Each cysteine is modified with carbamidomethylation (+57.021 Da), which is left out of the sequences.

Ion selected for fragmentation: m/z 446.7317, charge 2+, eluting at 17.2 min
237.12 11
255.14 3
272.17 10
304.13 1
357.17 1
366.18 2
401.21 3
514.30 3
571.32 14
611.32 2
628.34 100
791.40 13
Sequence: TYGGIEPR, probability 99%
Monoisotopic mass: 891.4450 Da
Precursor error: +4.3 ppm
Share of listed intensity explained: 99%
Bond coverage: 6 of 7
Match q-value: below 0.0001
From protein: TonB-dependent Receptor Plug Domain (SAMN05444388_101504, A0A1M5GPF1)
Species: Flavobacterium johnsoniae
Residues whose order the peaks leave open: P7-R8
Peak identities:
y2	272.17
y3	401.21
y4	514.30
y5	571.32
y6	628.34
y7	791.40
y2-NH3	255.14
y6-NH3	611.32
b3-H2O	304.13
a2	237.12
int. GGIE	357.17

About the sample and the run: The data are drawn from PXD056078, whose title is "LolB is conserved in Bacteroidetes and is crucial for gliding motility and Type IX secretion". The origin of the sample is Flavobacterium johnsoniae. Proteins were cut into peptides with trypsin. The spectra were recorded on timsTOF Pro.